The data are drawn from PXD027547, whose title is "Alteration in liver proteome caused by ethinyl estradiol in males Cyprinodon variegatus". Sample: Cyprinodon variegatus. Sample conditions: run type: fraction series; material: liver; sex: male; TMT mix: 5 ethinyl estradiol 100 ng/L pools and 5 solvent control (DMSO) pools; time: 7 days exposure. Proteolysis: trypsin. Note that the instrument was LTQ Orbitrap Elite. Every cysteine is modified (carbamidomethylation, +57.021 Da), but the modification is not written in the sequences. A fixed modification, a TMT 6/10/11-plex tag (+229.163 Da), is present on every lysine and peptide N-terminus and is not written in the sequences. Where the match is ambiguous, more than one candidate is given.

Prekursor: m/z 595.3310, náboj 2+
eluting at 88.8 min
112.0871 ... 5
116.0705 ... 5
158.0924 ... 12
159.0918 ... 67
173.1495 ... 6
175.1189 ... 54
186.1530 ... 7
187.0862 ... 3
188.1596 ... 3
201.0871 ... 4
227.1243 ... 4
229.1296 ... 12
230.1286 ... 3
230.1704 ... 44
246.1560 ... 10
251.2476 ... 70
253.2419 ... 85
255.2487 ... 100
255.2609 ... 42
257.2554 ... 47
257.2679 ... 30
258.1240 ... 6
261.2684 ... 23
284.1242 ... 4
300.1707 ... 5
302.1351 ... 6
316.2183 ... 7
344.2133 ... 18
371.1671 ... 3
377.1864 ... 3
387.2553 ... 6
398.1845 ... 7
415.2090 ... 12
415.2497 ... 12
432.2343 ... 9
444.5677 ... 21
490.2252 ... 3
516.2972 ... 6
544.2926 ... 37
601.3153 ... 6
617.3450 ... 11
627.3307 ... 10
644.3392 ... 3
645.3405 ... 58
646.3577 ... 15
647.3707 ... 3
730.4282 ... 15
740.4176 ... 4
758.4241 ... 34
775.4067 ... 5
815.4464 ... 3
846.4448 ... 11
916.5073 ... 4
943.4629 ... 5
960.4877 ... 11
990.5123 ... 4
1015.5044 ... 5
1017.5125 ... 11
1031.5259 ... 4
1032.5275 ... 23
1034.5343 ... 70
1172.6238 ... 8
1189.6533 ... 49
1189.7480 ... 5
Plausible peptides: {"NAETLWAR": 0.99}
Modified residues: only the fixed ones
Elemental formula: C50[13C]4H85N14[15N]O15
Error: +1.7 ppm
Protein: Retinol dehydrogenase 7-like (A0A3Q2CP54)
Residues: 222-229
Observed mass: 1188.647 Da
Residues the ladder does not order: none
Matched peaks:
112.0871 ... 5 [imm(R-NH3)]
116.0705 ... 5 [n/a]
158.0924 ... 12 [y1-NH3]
159.0918 ... 67 [imm(W)]
173.1495 ... 6 [n/a]
175.1189 ... 54 [y1]
186.1530 ... 7 [n/a]
187.0862 ... 3 [n/a]
188.1596 ... 3 [n/a]
201.0871 ... 4 [n/a]
227.1243 ... 4 [n/a]
229.1296 ... 12 [y2-NH3]
230.1286 ... 3 [n/a]
230.1704 ... 44 [intact tag]
246.1560 ... 10 [y2]
251.2476 ... 70 [n/a]
253.2419 ... 85 [n/a]
255.2487 ... 100 [n/a]
255.2609 ... 42 [n/a]
257.2554 ... 47 [n/a]
257.2679 ... 30 [n/a]
258.1240 ... 6 [n/a]
261.2684 ... 23 [n/a]
284.1242 ... 4 [AET-H2O internal]
300.1707 ... 5 [n/a]
302.1351 ... 6 [AET internal]
316.2183 ... 7 [a1]
344.2133 ... 18 [b1]
371.1671 ... 3 [n/a]
377.1864 ... 3 [n/a]
387.2553 ... 6 [a2]
398.1845 ... 7 [n/a]
415.2090 ... 12 [y3-NH3]
415.2497 ... 12 [b2]
432.2343 ... 9 [y3]
444.5677 ... 21 [n/a]
490.2252 ... 3 [n/a]
516.2972 ... 6 [a3]
544.2926 ... 37 [b3]
601.3153 ... 6 [n/a]
617.3450 ... 11 [a4]
627.3307 ... 10 [b4-H2O]
644.3392 ... 3 [n/a]
645.3405 ... 58 [b4]
646.3577 ... 15 [n/a]
647.3707 ... 3 [n/a]
730.4282 ... 15 [a5]
740.4176 ... 4 [b5-H2O]
758.4241 ... 34 [b5]
775.4067 ... 5 [y6]
815.4464 ... 3 [n/a]
846.4448 ... 11 [y7]
916.5073 ... 4 [n/a]
943.4629 ... 5 [n/a]
960.4877 ... 11 [n/a]
990.5123 ... 4 [n/a]
1015.5044 ... 5 [n/a]
1017.5125 ... 11 [n/a]
1031.5259 ... 4 [n/a]
1032.5275 ... 23 [n/a]
1034.5343 ... 70 [n/a]
1172.6238 ... 8 [n/a]
1189.6533 ... 49 [precursor]
1189.7480 ... 5 [n/a]